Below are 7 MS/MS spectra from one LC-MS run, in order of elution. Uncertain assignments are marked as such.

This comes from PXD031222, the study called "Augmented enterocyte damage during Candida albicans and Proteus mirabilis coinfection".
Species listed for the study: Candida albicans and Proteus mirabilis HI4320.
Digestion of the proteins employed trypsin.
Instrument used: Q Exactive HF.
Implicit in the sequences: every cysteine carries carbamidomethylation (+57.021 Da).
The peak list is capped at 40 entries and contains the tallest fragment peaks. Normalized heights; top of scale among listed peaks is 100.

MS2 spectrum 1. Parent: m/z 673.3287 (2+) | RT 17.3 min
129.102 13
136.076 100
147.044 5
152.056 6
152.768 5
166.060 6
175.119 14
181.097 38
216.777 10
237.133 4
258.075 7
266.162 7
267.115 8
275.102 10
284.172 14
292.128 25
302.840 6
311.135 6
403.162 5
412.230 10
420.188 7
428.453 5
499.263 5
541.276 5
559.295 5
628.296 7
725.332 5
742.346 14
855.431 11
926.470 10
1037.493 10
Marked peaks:
284.172  y2+ +HK
412.230  y4+ +GA
541.276  y5+ +E
628.296  y6+ +S
742.346  y7+ +N
855.431  y8+ +I
926.470  y9+ +A
292.128  b2+ +YQ
420.188  b3+ +Q
129.102  y1-H2O+
266.162  y2-H2O+
1037.493  y10-NH3+
275.102  b2-NH3+
403.162  b3-NH3+
136.076  immonium Y
Best match: YQQAINSEGAHK
Match confidence: confident, 99%
Molecular formula: C57H88N18O20
Protein match: Peptide methionine sulfoxide reductase MsrA (msrA, B4F290)

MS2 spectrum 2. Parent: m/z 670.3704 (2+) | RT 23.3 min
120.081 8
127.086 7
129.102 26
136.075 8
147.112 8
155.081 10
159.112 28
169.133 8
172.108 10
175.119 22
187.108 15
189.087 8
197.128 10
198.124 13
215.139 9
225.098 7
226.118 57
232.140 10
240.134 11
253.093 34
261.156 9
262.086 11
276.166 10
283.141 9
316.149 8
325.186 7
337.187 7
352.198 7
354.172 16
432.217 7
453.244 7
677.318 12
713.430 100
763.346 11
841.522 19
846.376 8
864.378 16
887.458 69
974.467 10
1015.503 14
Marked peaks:
175.119  y1+ +R
713.430  y6+
841.522  y7+ +K
354.172  b7-NH3++
189.087  a2+
283.141  GPQ internal
Best match: SEGPQKPLSQLR
Match confidence: fairly confident, 90%
Molecular formula: C57H98N18O19
Protein match: Membrane protein (PMI3378, B4F279)
Another precursor seems to contribute: VPQQPIGNTETR, 2+, precursor 670.35. Ions: b2+ 197.128, y2+ 276.166, b3+ 325.186, b4+ 453.244, y6+ 677.318, y8+ 887.458

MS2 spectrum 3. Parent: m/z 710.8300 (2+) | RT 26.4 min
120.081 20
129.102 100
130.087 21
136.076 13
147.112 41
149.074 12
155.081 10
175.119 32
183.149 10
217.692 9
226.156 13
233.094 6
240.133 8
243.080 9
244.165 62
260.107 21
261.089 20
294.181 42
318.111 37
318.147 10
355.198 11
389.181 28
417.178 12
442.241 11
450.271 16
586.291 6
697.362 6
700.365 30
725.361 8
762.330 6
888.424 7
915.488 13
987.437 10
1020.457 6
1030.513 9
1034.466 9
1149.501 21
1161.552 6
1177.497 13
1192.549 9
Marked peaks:
147.112  y1+ +K
244.165  y2+ +P
442.241  b4+
725.361  b7+ +PGE
888.424  b8+ +Y
1177.497  b10+ +CE
129.102  y1-H2O+
130.087  y1-NH3+
226.156  y2-H2O+
355.198  y3-H2O+
697.362  a7+
1149.501  a10+
136.076  immonium Y
Best match: DGIRPGEYCEPK
Match confidence: fairly confident, 90%
Molecular formula: C60H93N17O21S
Protein match: Aconitate hydratase B (acnB, B4F0Y3)

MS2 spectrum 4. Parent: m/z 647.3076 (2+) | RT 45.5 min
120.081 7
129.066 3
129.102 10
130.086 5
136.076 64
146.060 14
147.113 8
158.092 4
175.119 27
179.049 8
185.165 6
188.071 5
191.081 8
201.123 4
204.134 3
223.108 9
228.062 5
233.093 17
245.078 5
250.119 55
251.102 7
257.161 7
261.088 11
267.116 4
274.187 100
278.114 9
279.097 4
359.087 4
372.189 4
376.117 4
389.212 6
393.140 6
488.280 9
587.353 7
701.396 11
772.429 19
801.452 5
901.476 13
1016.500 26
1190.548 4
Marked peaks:
175.119  y1+ +R
274.187  y2+ +V
389.212  y3+ +D
488.280  y4+ +V
587.353  y5+ +V
701.396  y6+ +N
772.429  y7+ +A
901.476  y8+ +E
1016.500  y9+ +D
278.114  b2+ +NY
393.140  b3+ +D
158.092  y1-NH3+
257.161  y2-NH3+
372.189  y3-NH3+
261.088  b2-NH3+
376.117  b3-NH3+
250.119  a2+
245.078  DE internal
251.102  YD-CO internal
279.097  YD internal
136.076  immonium Y
Best match: NYDEANVVDVR
Match confidence: confident, 99%
Molecular formula: C54H84N16O21
Protein match: Secreted 5'-nucleotidase (PMI0047, B4F2Y3)

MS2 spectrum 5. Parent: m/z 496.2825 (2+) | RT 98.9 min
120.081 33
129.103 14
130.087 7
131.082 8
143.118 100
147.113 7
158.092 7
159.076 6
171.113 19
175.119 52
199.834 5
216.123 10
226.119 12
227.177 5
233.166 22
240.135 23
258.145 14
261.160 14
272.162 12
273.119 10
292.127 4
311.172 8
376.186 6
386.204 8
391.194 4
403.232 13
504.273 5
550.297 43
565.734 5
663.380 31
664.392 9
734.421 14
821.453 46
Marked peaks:
175.119  y1+ +R
403.232  y3+ +LD
550.297  y4+ +F
663.380  y5+ +I
734.421  y6+ +A
821.453  y7+ +S
171.113  b2+ +GI
258.145  b3+ +S
158.092  y1-NH3+
273.119  y2-NH3+
386.204  y3-NH3+
240.135  b3-H2O+
311.172  b4-H2O+
143.118  a2+
131.082  SA-CO internal
159.076  SA internal
233.166  IF-CO internal
261.160  IF internal
272.162  ISA internal
376.186  FLD internal
120.081  immonium F
Best match: GISAIFLDR
Match confidence: confident, 99%
Molecular formula: C45H74N12O13
Protein match: D,D-heptose 1,7-bisphosphate phosphatase (gmhB, B4F243)

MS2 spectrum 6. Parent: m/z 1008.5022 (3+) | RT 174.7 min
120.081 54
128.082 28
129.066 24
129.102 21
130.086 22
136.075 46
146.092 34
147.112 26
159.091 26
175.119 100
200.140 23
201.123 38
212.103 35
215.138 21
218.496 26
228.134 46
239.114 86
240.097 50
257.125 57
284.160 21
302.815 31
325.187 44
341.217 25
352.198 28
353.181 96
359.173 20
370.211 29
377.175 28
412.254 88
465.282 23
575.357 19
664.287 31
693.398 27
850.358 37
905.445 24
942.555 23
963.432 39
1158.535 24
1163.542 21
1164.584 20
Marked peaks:
175.119  y1+ +R
377.175  y3+ +SD
664.287  y6+ +ASE
850.358  y8+ +GE
963.432  y9+ +L
1163.542  y11+ +TV
905.445  y16++
257.125  b2+ +QQ
370.211  b3+ +I
359.173  y3-H2O+
239.114  b2-H2O+
240.097  b2-NH3+
352.198  b3-H2O+
353.181  b3-NH3+
465.282  b4-H2O+
693.398  b6-NH3+
200.140  LN-CO internal
201.123  TV internal
228.134  LN internal
341.217  ILN internal
120.081  immonium F
Best match: QQILNIFLEDDRFVETVLGEASESDR
Match confidence: fairly confident, 90%
Molecular formula: C131H207N35O47
Protein match: Magnesium transporter MgtE (PMI1580, B4EY94)

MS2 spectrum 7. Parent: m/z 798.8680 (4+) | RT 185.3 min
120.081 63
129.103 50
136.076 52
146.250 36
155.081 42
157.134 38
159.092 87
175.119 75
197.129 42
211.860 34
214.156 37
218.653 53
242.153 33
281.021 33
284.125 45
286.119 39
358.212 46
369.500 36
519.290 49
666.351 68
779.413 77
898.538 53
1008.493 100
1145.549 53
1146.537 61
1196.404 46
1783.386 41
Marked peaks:
175.119  y1+ +R
779.413  y6+
1008.493  y8+ +ND
1145.549  y9+ +H
1146.537  y19++
242.153  b2+ +QL
519.290  y4-NH3+
214.156  a2+
155.081  PG internal
120.081  immonium F
136.076  immonium Y
159.092  immonium W
Best match: QLDLYHMQEEAPGMAFWHNDGWTIFR
Match confidence: tentative, 60%
Other possibilities: another sequence or form, tentative, 40%